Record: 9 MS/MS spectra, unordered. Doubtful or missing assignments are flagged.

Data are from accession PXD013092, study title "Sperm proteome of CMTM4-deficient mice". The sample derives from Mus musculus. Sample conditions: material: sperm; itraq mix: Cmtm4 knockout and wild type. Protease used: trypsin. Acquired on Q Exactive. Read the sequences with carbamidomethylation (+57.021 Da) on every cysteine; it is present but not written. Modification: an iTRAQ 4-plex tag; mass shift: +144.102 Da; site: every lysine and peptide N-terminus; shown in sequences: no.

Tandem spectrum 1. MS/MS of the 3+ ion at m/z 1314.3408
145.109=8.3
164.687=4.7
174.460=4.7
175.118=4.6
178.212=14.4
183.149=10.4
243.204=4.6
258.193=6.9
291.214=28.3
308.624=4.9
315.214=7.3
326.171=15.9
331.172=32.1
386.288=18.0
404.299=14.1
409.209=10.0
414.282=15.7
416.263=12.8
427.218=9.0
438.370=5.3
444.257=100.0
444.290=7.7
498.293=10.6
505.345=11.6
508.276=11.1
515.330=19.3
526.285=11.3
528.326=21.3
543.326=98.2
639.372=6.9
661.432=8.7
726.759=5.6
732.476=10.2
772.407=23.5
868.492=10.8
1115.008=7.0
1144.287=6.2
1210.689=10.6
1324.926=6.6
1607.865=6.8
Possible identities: unknown

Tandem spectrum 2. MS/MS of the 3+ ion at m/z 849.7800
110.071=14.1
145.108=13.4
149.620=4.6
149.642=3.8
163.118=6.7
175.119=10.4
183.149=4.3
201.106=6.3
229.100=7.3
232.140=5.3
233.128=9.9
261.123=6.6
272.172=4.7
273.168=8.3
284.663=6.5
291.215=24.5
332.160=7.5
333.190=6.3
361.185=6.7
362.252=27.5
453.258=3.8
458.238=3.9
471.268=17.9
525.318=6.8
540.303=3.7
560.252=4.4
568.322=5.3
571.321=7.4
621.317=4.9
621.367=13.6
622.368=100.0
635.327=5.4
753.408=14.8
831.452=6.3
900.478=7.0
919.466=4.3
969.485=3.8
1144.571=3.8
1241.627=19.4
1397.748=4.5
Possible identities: no confident match

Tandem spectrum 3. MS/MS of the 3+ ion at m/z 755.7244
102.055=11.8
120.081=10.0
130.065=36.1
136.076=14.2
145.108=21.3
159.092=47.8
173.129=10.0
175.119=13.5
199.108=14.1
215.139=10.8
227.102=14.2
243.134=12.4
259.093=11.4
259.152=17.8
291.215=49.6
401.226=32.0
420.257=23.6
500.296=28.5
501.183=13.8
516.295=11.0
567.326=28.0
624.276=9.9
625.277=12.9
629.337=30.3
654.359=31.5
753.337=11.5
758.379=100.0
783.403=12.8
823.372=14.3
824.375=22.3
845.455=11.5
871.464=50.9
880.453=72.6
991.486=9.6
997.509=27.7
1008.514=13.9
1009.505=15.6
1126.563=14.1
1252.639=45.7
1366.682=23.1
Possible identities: no reliable match

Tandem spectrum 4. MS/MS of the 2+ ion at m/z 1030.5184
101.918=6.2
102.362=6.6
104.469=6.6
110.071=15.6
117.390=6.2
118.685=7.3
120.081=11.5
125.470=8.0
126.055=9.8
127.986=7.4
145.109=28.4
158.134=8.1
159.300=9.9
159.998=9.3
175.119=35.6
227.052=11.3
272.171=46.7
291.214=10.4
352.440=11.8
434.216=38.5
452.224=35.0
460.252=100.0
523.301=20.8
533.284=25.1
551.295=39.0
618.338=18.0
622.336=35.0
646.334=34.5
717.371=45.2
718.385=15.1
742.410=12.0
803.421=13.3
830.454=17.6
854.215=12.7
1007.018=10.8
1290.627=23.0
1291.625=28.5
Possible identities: no reliable match

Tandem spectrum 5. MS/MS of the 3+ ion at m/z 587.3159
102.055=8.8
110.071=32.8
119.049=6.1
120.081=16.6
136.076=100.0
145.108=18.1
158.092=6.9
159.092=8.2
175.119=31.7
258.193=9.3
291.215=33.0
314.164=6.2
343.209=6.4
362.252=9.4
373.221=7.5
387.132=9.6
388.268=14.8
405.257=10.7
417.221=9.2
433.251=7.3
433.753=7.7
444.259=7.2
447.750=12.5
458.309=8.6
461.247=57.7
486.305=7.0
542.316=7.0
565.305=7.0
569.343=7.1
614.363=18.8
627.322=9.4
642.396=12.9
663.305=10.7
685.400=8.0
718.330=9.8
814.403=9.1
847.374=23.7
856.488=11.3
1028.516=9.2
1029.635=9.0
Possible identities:
- QLLDLELQSQGESR - 65%
Matched peaks:
m/z 175.119: y1
m/z 614.363: b4
m/z 145.108: whole tag
m/z 856.488: b6
m/z 663.305: y6
m/z 102.055: Imm-E
m/z 158.092: y1-17

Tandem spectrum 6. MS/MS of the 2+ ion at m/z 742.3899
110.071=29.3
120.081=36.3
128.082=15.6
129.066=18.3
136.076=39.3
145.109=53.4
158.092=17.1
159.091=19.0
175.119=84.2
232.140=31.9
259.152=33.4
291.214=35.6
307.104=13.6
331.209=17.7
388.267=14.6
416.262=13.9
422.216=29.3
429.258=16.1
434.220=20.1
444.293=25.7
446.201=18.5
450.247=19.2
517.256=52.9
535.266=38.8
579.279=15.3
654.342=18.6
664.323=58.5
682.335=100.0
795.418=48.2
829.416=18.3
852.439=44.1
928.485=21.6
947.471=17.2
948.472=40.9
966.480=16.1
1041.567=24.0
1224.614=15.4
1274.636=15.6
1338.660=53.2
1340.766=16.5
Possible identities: no confident match

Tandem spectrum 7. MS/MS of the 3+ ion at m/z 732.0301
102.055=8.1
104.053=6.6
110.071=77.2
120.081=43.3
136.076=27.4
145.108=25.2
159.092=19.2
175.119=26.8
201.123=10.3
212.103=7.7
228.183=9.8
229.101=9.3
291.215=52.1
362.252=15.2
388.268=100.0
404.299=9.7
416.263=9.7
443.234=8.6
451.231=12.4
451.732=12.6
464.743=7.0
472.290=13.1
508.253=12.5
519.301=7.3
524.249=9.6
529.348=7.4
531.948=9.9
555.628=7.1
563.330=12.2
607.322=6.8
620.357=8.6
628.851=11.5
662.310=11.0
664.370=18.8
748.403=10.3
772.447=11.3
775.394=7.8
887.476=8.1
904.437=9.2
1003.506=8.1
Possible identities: unassigned

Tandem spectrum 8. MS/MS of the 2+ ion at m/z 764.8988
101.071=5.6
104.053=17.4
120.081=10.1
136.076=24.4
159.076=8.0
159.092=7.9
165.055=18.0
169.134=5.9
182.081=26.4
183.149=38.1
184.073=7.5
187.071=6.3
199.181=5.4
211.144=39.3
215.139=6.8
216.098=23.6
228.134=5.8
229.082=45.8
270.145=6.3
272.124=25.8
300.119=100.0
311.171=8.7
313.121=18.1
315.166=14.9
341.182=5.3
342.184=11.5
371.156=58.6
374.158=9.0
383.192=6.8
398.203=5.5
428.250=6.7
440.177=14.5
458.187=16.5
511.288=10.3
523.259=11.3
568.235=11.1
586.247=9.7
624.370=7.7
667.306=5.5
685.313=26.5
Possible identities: unassigned

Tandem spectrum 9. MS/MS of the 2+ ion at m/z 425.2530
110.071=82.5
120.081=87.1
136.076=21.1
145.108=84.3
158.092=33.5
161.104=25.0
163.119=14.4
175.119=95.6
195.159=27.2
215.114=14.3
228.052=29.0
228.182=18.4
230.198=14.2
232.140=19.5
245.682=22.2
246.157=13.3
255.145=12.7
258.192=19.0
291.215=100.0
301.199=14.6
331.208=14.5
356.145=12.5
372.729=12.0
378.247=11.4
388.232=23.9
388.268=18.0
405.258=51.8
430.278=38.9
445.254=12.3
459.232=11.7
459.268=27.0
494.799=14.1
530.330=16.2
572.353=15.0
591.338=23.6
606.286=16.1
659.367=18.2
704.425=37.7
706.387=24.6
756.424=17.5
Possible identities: unknown